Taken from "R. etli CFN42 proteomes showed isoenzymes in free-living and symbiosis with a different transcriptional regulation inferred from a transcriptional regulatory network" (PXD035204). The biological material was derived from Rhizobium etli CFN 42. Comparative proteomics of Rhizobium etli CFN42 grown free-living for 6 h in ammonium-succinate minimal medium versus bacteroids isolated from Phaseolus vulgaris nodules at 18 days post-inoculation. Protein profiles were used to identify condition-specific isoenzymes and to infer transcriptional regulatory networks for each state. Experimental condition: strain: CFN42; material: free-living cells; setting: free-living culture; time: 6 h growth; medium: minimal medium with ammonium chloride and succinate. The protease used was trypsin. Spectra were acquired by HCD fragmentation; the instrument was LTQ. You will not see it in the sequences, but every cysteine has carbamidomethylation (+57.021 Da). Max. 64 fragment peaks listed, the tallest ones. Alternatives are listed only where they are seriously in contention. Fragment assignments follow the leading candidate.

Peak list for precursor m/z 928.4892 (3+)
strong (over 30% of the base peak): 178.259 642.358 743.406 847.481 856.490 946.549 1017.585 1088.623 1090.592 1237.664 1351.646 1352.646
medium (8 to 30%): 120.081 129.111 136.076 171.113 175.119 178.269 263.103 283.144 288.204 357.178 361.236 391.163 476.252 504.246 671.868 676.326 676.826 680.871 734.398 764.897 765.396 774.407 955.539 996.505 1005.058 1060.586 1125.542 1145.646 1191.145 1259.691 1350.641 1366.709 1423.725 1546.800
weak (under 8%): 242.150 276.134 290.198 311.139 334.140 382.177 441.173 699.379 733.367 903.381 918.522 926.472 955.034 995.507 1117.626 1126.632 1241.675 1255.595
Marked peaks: 120.081 imm(F); 136.076 imm(Y); 171.113 b2; 175.119 y1; 242.150 b3; 283.144 internal FY-CO; 288.204 y2; 311.139 internal FY; 334.140 internal GEF; 382.177 internal FYA; 642.358 y5; 671.868 b15-H2O^2+; 680.871 b15^2+; 734.398 b8; 743.406 y6; 764.897 b17-H2O^2+; 765.396 b17-NH3^2+; 847.481 b9; 856.490 y7; 946.549 b10; 1017.585 b11; 1088.623 b12; 1090.592 y9; 1145.646 b13; 1237.664 y10; 1241.675 b14-H2O; 1259.691 b14; 1366.709 y11; 1423.725 y12; 1546.800 b17
Call: VAAAGIHNIVAAGNTGEFYALTPQEIR 99%
Formula: C124H195N35O38
Theoretical neutral mass: 2782.4402 Da
Error: +2.0 ppm
Explained intensity: 58%
Backbone bonds with an ion: 18 of 26
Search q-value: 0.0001
Protein match: Dihydrodipicolinate synthase protein (dapAf2, Q2JZ58)
Taxon: Rhizobium etli
Observed mass: 2782.446 Da
Residues whose order the peaks leave open: V1-A2, A4-N8, Y19-A20, P23-E25